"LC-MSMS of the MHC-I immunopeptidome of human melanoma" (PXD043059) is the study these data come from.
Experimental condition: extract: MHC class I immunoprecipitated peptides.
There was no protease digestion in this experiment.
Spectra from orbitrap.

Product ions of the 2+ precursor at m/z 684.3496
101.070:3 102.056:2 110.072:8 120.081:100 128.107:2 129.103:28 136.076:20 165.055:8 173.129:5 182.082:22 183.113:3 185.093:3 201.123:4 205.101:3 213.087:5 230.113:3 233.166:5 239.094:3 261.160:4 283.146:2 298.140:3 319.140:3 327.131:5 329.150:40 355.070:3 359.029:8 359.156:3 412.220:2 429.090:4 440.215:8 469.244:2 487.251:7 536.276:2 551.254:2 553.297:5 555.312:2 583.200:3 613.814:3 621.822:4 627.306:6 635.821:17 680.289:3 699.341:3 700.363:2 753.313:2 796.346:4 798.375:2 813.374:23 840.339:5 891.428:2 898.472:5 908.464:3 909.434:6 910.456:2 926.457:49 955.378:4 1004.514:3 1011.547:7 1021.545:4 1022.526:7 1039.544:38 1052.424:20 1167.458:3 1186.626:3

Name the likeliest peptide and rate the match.
KTQEPDNLLFY
Posterior probability: 99%
Other possibilities: nothing close

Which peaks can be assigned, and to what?
101.070 immonium Q
102.056 immonium E
120.081 immonium F
136.076 immonium Y
182.082 y1
185.093 internal PD-CO
213.087 internal PD
230.113 internal TQ
233.166 internal LF-CO
261.160 internal LF
327.131 internal PDN
329.150 y2
359.156 internal TQE
440.215 internal PDNL
469.244 b4-H2O
487.251 b4
553.297 internal PDNLL
555.312 y4
796.346 b7-NH3
813.374 b7
909.434 b8-NH3
926.457 b8
1011.547 a9
1021.545 b9-H2O
1022.526 b9-NH3
1039.544 b9
1186.626 b10

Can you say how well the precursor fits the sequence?
Since the calculated m/z is 684.3457, the error works out to +5.7 ppm.